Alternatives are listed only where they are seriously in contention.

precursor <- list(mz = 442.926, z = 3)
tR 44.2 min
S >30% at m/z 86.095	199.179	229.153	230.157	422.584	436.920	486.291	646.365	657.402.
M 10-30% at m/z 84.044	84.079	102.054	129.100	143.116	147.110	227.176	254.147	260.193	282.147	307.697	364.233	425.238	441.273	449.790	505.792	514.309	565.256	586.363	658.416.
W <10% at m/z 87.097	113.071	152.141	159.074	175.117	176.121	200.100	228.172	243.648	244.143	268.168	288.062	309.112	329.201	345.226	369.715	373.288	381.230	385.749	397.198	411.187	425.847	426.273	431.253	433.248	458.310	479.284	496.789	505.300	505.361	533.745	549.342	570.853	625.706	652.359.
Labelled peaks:
mz,ion
84.04,imm E-H2O
84.08,imm K-NH3
86.10,imm L/I
102.05,a1
147.11,y1
159.07,a2
243.65,y4(2+)
260.19,y2
282.15,b3-H2O
329.20,y5(2+)
385.75,y6(2+)
411.19,b4-H2O
436.92,precursor-H2O(3+)
441.27,y7-NH3(2+)
449.79,y7(2+)
486.29,y4
505.30,y8-H2O(2+)
505.79,y8-NH3(2+)
514.31,y8(2+)
570.85,y9(2+)
652.36,b6-H2O
657.40,y5
Peptide: EGLEKLK[+43.0058]PELK - favoured, 80%; or EGLEK[+43.0058]LKPELK - outside chance, 10%
The fragments leave the site open.

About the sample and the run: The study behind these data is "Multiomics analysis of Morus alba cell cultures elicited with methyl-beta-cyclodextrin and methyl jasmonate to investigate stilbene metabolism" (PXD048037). Taxonomy: Morus alba. Recorded for this sample: material: suspension culture cells; extract: total protein, phenol extraction, tryptic digest. Protease for the digest: trypsin. Fragment spectra were generated by CID and measured on 6550 iFunnel Q-TOF LC/MS.